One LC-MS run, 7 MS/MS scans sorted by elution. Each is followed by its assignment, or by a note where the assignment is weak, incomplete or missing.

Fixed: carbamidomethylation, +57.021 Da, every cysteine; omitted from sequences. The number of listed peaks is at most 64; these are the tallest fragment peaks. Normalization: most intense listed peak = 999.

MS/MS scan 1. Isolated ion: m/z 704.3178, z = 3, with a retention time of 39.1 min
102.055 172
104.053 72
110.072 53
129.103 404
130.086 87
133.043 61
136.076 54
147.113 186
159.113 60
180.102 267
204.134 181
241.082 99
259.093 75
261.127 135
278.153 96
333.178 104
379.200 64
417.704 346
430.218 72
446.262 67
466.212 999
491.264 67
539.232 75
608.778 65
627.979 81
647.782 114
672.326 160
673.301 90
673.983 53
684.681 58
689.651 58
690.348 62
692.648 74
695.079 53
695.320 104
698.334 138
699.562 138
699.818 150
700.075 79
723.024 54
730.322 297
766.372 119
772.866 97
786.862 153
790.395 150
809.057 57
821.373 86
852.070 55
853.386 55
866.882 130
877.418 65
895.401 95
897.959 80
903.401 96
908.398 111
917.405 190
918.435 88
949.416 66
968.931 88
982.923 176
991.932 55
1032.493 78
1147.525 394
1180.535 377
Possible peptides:
1) GRGCQTRN[Deamidated]GVEENICTMK 0.95
Order not fixed by the main ion series: G1-R2, G3-N8, G9-E11
Fragment annotation:
102.055	immonium E
104.053	immonium M
129.103	y1-18
130.086	y1-17
133.043	immonium C(cam)
147.113	y1
241.082	int(EE-18)
259.093	int(EE)
261.127	y2-17
278.153	y2
379.200	y3
466.212	b8^2+
539.232	y4
608.778	b11^2+
673.301	b12^2+
730.322	b13^2+
786.862	b14^2+
866.882	b15^2+
895.401	y7
908.398	b16-18^2+
917.405	b16^2+
949.416	y16^2+
982.923	b17^2+
1180.535	y10

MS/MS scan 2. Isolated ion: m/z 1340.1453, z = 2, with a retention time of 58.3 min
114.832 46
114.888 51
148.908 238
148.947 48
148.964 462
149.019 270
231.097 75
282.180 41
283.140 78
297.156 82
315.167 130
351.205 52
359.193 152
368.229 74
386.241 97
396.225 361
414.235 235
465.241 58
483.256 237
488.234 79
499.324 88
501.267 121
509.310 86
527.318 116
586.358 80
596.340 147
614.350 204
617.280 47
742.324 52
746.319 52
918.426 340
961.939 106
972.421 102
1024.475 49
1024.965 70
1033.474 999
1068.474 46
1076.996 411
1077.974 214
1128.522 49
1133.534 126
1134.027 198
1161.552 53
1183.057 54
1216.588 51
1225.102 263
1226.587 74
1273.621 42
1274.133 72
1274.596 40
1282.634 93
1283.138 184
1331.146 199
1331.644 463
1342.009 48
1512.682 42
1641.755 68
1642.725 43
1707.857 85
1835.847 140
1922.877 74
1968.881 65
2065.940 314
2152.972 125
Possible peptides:
1) GGLSVISPPTEEQQQRPEEEEKPD 0.99
Termini: one end was not made by the enzyme | Order not fixed by the main ion series: P9-E11, P17-E18
Fragment annotation:
231.097	y2
297.156	b4-18
315.167	b4
359.193	y3
386.241	a5
396.225	b5-18
414.235	b5
488.234	y4
499.324	a6
509.310	b6-18
527.318	b6
586.358	a7
596.340	b7-18
614.350	b7
617.280	y5
742.324	int(PEEEEK)
746.319	y6
972.421	y8
1024.475	y17-18^2+
1024.965	y17-17^2+
1033.474	y17^2+
1068.474	y18-17^2+
1076.996	y18^2+
1128.522	y9
1133.534	y19^2+
1134.027	y19^2+ iso1
1183.057	y20^2+
1216.588	b22-17^2+
1225.102	b22^2+
1226.587	y21^2+
1273.621	b23^2+
1274.133	y22-18^2+
1274.596	y22-17^2+
1283.138	y22^2+
1331.146	parent-18^2+
1331.644	parent-17^2+
1512.682	y12
1641.755	y13
1707.857	b16
1968.881	y16
2065.940	y17
2152.972	y18

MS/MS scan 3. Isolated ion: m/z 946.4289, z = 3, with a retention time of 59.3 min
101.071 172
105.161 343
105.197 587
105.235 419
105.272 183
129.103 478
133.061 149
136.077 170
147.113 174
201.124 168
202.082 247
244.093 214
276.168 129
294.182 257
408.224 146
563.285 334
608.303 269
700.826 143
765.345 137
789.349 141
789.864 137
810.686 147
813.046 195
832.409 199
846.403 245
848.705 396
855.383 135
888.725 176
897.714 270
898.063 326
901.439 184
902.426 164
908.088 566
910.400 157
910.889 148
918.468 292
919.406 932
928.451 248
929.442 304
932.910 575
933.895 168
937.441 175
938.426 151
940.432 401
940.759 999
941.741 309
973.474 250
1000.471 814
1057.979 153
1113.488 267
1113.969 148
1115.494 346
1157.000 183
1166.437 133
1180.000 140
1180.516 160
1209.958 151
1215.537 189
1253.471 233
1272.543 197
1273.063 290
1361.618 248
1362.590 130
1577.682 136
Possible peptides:
1) DIGDINRTN[Deamidated]ERDEGYDLHDEANFK 0.90
Order not fixed by the main ion series: I2-N9, E10-D12, G14-D16, L17-H18
Fragment annotation:
129.103	y1-18
136.077	immonium Y
147.113	y1
201.124	a2
276.168	y2-18
294.182	y2
408.224	y3
608.303	y5
700.826	b12^2+
765.345	b13^2+
908.088	y23^3+
910.400	y15-18^2+
910.889	y15-17^2+
919.406	y15^2+
932.910	b16^2+
940.432	parent-18^3+
940.759	parent-17^3+
973.474	y8
1000.471	b9
1057.979	b18^2+
1115.494	b19^2+
1180.000	b20^2+
1215.537	b21^2+
1272.543	b22^2+
1361.618	y23^2+

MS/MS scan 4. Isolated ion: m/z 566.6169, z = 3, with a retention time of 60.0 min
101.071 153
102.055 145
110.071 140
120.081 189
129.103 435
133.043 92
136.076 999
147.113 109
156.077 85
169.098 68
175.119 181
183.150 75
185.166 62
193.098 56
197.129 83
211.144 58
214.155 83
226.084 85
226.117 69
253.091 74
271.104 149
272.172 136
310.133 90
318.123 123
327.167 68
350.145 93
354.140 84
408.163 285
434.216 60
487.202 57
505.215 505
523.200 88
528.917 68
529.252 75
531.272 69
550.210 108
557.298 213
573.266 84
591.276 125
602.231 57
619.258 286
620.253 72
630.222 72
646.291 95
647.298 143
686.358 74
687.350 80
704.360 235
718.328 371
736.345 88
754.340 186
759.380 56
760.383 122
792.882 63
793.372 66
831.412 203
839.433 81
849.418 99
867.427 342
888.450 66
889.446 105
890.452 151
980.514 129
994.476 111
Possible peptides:
1) IPAGTTYYLVNPHDH 0.99
Termini: one end was not made by the enzyme | Order not fixed by the main ion series: A3-Y7
Fragment annotation:
110.071	immonium H
136.076	immonium Y
156.077	y1
169.098	int(PA)
183.150	a2
211.144	b2
226.117	int(PAG)
253.091	y2-18
271.104	y2
310.133	y5^2+
327.167	int(PAGT)
350.145	int(PHD)
408.163	y3
487.202	y4-18
505.215	y4
528.917	y14^3+
529.252	y14^3+ iso1
591.276	int(PAGTTY)
602.231	y5-17
619.258	y5
686.358	b7-18
704.360	b7
718.328	y6
792.882	y14^2+
831.412	y7
839.433	a8
849.418	b8-18
867.427	b8
980.514	b9
994.476	y8

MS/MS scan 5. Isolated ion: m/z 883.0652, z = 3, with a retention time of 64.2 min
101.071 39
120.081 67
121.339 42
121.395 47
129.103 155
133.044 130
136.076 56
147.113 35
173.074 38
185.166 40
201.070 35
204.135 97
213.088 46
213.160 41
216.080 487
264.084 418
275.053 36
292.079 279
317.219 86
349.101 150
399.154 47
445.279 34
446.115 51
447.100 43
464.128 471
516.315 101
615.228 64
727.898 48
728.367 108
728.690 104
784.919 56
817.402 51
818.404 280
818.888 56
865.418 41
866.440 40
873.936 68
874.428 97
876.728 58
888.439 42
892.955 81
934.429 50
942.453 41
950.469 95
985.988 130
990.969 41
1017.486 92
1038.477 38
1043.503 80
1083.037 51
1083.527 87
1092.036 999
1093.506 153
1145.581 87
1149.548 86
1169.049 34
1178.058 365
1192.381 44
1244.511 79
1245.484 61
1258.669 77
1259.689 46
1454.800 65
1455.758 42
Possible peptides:
1) CMGDPDADTDNPVLKEEQDAQIGK via the M+1 peak 0.99
Order not fixed by the main ion series: C1-M2, T9-D10, P12-V13, E17-D19
Fragment annotation:
101.071	immonium Q
129.103	y1-18
133.044	a1
147.113	y1
185.166	int(VL-28)
204.135	y2
213.088	int(DP)
213.160	int(VL)
264.084	a2
292.079	b2
317.219	y3
349.101	b3
399.154	int(DPDA)
445.279	y4
446.115	b4-18
464.128	b4
516.315	y5
615.228	int(PDADTD)
727.898	y13^2+
784.919	y14^2+
876.728	parent-18^3+
888.439	y8
892.955	y16^2+
950.469	y17^2+
985.988	y18^2+
1017.486	y9
1043.503	y19^2+
1092.036	y20^2+
1145.581	y10
1149.548	y21^2+
1169.049	y22-18^2+
1178.058	y22^2+
1192.381	b11
1258.669	y11
1454.800	y13

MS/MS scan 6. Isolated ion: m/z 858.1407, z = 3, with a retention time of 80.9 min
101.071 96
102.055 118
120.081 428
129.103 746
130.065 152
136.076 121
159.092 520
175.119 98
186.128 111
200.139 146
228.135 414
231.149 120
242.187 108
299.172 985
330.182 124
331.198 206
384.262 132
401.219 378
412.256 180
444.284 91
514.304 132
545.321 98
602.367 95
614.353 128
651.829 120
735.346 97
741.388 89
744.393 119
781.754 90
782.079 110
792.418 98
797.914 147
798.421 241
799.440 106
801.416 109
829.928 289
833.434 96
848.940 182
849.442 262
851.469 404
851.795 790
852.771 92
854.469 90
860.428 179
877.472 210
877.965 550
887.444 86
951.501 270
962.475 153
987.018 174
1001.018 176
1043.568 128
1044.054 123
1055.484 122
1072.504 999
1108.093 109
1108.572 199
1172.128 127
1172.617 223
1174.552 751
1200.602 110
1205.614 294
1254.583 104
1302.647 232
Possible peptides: none found

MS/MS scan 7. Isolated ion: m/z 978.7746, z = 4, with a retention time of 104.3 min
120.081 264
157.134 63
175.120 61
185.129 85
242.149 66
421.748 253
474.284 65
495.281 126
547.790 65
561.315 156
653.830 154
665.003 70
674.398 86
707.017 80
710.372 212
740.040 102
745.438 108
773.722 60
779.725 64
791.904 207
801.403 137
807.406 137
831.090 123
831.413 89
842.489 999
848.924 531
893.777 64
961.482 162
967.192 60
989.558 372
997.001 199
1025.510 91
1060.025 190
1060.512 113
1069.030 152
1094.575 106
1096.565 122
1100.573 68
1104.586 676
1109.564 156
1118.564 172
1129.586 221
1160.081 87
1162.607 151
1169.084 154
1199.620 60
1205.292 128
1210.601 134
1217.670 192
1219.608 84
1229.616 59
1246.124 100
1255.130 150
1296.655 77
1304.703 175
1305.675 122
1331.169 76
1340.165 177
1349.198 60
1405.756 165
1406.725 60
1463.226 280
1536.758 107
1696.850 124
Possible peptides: unknown

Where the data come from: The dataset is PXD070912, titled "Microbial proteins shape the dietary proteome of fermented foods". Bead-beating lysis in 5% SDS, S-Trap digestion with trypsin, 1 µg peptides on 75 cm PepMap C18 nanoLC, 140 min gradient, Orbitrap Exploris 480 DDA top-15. Conditions of this sample: material: tempeh; extract: SDS lysate, S-Trap tryptic peptides. Proteolysis: trypsin. Data were collected with HCD fragmentation on Orbitrap Exploris 480.